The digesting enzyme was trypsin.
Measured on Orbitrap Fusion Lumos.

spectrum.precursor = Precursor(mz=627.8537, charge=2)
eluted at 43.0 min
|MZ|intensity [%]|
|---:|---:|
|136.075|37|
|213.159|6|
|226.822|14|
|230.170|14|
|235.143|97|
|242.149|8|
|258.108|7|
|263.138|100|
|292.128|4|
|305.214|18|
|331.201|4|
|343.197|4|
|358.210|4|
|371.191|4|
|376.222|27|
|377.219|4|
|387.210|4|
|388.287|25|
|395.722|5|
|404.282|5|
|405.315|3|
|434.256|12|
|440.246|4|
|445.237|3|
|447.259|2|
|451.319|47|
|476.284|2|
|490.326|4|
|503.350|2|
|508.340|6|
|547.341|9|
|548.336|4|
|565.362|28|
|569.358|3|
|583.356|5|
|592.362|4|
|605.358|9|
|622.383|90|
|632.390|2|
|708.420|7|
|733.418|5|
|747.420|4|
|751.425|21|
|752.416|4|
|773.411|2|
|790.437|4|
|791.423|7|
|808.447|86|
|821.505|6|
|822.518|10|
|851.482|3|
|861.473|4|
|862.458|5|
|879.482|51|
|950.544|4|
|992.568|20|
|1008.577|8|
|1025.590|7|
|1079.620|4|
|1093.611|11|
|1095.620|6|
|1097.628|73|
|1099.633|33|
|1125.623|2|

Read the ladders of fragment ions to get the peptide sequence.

Precursor m/z 627.8537, charge 2+, neutral mass 1253.693 Da.

Starting from water plus a proton (19.018), the y series reads from the C-terminus:
y1 451.319: +432.301 = K(+304.21)
y2 565.362: +114.043 = N
y3 622.383: +57.021 = G
y4 751.425: +129.042 = E
y5 808.447: +57.022 = G
y6 879.482: +71.035 = A
y7 992.568: +113.086 = L/I
Difference between MH+ and the last y ion: 262.13 = possibly V + Y

In the b series, reading runs from the N-terminus and begins at a proton (1.007):
b2 263.138: +262.131 = possibly V + Y
b3 376.222: +113.084 = L/I
b4 447.259: +71.037 = A

Combined: [262.131]LAGEGNK[+304.2071]. These steps give only the mass of each gap. I and L are not distinguished.

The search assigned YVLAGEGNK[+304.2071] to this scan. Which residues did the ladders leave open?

YV accounts for the 262.131 gap (calc. 262.132).
Peptide mass: 1253.694 Da (calculated).

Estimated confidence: 99%
Ions assigned:
  263.138 b2
  235.143 a2
  622.383 y3
  808.447 y5
  879.482 y6
  451.319 y1
  136.075 imm Y
  565.362 y2
  376.222 b3
  751.425 y4
  992.568 y7
  305.214 tag ion
  605.358 y3-NH3
  242.149 internal-LAG
  258.108 internal-AGE
  791.423 y5-NH3
  213.159 internal-VL
  733.418 y4-H2O
  395.722 y5-H2O++
  862.458 y6-NH3
  790.437 y5-H2O
  371.191 internal-LAGE
  548.336 y2-NH3
  440.246 y6++
  358.210 b3-H2O
  861.473 y6-H2O
  447.259 b4